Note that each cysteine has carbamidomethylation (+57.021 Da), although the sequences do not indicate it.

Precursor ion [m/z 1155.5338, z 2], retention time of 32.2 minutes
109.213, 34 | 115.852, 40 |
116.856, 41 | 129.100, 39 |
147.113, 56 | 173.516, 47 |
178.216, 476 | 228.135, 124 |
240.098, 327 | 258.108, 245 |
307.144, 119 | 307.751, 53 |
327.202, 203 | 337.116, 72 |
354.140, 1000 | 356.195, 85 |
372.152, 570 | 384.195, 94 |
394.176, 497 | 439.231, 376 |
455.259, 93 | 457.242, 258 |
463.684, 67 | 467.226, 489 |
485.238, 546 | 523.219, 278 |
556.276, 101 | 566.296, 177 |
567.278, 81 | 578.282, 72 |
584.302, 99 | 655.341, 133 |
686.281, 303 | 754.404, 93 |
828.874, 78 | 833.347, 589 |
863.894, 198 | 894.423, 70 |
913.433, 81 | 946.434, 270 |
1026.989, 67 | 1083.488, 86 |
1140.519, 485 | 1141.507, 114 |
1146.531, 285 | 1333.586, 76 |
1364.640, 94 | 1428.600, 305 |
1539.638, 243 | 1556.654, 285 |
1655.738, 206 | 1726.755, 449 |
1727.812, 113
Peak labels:
147.113: y1 +K
307.144: y2 +C
394.176: y3 +S
523.219: y4 +E
686.281: y5 +Y
833.347: y6 +F
946.434: y7 +I
1083.488: y8 +H
1140.519: y9 +G
1428.600: y11 +CQ
1556.654: y12 +Q
1655.738: y13 +V
1726.755: y14 +A
863.894: y14^2
913.433: y15^2 +V
1026.989: y17^2 +NL
258.108: b2 +EQ
372.152: b3 +N
485.238: b4 +L
584.302: b5 +V
655.341: b6 +A
754.404: b7 +V
1364.640: b12
894.423: b15^2 +IFY
129.100: y1-H2O
1539.638: y12-NH3
240.098: b2-H2O
354.140: b3-H2O
467.226: b4-H2O
566.296: b5-H2O
567.278: b5-NH3
457.242: a4
1146.531: precursor-H2O^2
228.135: internal NL
327.202: internal NLV
356.195: internal QNL
455.259: internal QNLV
1141.507: y9+i
Best hit: EQNLVAVQCQGHIFYESCK [0.99]
Mods: only the fixed ones
Molecular formula: C99H152N28O32S2
Calculated monoisotopic mass: 2309.0569 Da
Mass error: -1.7 ppm
Neutral mass: 2309.053 Da

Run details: Recorded for this sample: run type: standard; material: synthetic tryptic peptide pool. The mass spectrometer used was Orbitrap Fusion ETD, with HCD as the fragmentation method. The sample consists of synthetic peptides.